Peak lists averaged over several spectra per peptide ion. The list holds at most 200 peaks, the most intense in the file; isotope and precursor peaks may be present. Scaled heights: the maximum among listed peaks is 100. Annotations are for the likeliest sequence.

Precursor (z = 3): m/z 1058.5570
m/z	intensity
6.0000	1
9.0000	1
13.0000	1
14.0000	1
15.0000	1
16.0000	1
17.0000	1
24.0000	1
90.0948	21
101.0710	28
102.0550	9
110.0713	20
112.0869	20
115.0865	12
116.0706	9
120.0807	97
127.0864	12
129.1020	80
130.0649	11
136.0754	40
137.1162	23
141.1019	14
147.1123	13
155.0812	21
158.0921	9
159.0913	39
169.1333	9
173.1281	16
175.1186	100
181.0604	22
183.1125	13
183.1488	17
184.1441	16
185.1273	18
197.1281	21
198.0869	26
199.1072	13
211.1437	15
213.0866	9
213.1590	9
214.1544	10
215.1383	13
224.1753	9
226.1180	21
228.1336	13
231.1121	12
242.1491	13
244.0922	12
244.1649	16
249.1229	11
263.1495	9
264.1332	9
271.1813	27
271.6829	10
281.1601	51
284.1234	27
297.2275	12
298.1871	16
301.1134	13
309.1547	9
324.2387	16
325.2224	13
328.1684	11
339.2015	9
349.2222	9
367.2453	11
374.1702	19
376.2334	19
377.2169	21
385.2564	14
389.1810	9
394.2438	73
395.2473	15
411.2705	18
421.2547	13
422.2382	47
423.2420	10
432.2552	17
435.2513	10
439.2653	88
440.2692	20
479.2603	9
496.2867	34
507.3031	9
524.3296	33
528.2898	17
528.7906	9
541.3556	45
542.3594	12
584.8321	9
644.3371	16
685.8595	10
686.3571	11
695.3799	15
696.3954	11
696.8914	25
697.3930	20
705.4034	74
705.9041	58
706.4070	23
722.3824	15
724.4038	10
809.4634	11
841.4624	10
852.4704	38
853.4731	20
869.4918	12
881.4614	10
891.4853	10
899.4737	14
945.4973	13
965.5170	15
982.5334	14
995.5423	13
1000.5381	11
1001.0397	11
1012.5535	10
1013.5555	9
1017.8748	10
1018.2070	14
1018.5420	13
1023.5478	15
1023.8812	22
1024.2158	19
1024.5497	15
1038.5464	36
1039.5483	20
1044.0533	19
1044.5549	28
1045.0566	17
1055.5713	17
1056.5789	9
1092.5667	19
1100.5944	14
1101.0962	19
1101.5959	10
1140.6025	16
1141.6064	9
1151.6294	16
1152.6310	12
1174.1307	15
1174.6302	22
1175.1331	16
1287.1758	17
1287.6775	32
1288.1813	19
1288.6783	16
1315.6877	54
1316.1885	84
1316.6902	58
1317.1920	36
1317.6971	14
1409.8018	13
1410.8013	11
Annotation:
175.1186	y1
541.3556	y4
271.1813	y4^2
869.4918	y8
435.2513	y8^2
1055.5713	y9
528.2898	y9^2
584.8321	y10^2
1409.8018	y12
705.4034	y12^2
891.4853	y16^2
1000.5381	y18^2
1044.0533	y19^2
1100.5944	y20^2
1174.1307	y21^2
1287.1758	y23^2
1315.6877	y24^2
158.0921	y1-NH3
524.3296	y4-NH3
724.4038	y6-NH3
852.4704	y8-NH3
1038.5464	y9-NH3
1151.6294	y10-NH3
696.3954	y12-H2O^2
696.8914	y12-NH3^2
224.1753	b2-H2O
339.2015	b3-NH3
264.1332	b4-NH3^2
284.1234	int(GPE)
301.1134	int(GDQ)
367.2453	int(PLR)
374.1702	int(PEF)
496.2867	int(EPLR)
101.0710	Q immonium
102.0550	E immonium
112.0869	R-NH3 immonium
120.0807	F immonium
159.0913	W immonium
271.6829	y4^2 iso1
528.7906	y9^2 iso1
542.3594	y4 iso1
697.3930	y12-NH3^2 iso1
705.9041	y12^2 iso1
706.4070	y12^2 iso2
853.4731	y8-NH3 iso1
1001.0397	y18^2 iso1
1039.5483	y9-NH3 iso1
1044.5549	y19^2 iso1
1045.0566	y19^2 iso2
1056.5789	y9 iso1
1101.0962	y20^2 iso1
1101.5959	y20^2 iso2
1152.6310	y10-NH3 iso1
1174.6302	y21^2 iso1
1175.1331	y21^2 iso2
1287.6775	y23^2 iso1
1288.1813	y23^2 iso2
1288.6783	y23^2 iso3
1316.1885	y24^2 iso1
1316.6902	y24^2 iso2
1317.1920	y24^2 iso3
1410.8013	y12 iso1
Candidate: KLNM[Carbamidomethyl]GPEFLSAFTVGDQLLWGAAEPLRR
P(correct): 0.85
PTMs: carbamidomethylation on M4
Matched intensity: 51%
Cleavages seen: 13 of 27
From protein: Aspartate-semialdehyde dehydrogenase (asd, P0A9Q9)
Protein positions: 334-361
Organism: Escherichia coli
Order not shown by the fragments: K1-M4, P6-E7, A11-F12, T13-D16, Q17-L18, G21-E24, P25-R27

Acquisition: The sample material stems from Escherichia coli. The fragments were produced by HCD.